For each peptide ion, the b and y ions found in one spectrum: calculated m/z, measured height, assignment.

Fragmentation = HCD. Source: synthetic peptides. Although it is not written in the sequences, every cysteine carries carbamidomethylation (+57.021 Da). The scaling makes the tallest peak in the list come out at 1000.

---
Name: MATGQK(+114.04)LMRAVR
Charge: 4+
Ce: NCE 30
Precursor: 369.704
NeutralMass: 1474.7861
msms:
- [175.119, 170, "y1"]
- [203.085, 80, "b2"]
- [251.166, 30, "y4++"]
- [274.187, 20, "y2"]
- [304.133, 20, "b3"]
- [316.687, 250, "y5++"]
- [345.224, 60, "y3"]
- [361.154, 10, "b4"]
- [372.554, 60, "y8+++"]
- [373.229, 530, "y6++"]
- [391.561, 20, "y9+++"]
- [425.243, 60, "y10+++"]
- [494.298, 290, "y7++"]
- [558.327, 610, "y8++"]
- [586.838, 1000, "y9++"]
- [637.362, 220, "y10++"]

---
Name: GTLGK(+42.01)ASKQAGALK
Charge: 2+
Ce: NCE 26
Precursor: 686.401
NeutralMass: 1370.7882
msms:
- [147.113, 340, "y1"]
- [159.076, 30, "b2"]
- [260.197, 370, "y2"]
- [329.182, 60, "b4"]
- [331.234, 60, "y3"]
- [388.255, 160, "y4"]
- [459.293, 160, "y5"]
- [499.287, 210, "b5"]
- [521.288, 130, "b11++"]
- [522.314, 190, "y10++"]
- [550.825, 900, "y11++"]
- [556.807, 200, "b12++"]
- [570.325, 170, "b6"]
- [587.351, 140, "y6"]
- [607.367, 1000, "y12++"]
- [613.349, 50, "b13++"]
- [657.357, 40, "b7"]
- [657.891, 160, "y13++"]
- [715.446, 160, "y7"]
- [785.452, 50, "b8"]
- [802.478, 590, "y8"]
- [873.515, 840, "y9"]
- [913.510, 110, "b9"]
- [984.547, 120, "b10"]
- [1041.569, 40, "b11"]
- [1043.621, 60, "y10"]
- [1100.642, 360, "y11"]
- [1112.606, 380, "b12"]
- [1213.726, 50, "y12"]
- [1225.690, 350, "b13"]

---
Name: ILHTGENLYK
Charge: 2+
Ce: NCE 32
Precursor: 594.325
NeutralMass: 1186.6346
msms:
- [147.113, 230, "y1"]
- [227.175, 60, "b2"]
- [310.176, 230, "y2"]
- [364.234, 290, "b3"]
- [383.198, 20, "b7++"]
- [423.260, 30, "y3"]
- [465.282, 40, "b4"]
- [481.241, 1000, "y8++"]
- [537.303, 70, "y4"]
- [537.783, 170, "y9++"]
- [651.346, 20, "b6"]
- [723.367, 300, "y6"]
- [765.389, 220, "b7"]
- [824.415, 680, "y7"]
- [878.473, 170, "b8"]
- [961.474, 390, "y8"]
- [1041.536, 40, "b9"]
- [1074.558, 20, "y9"]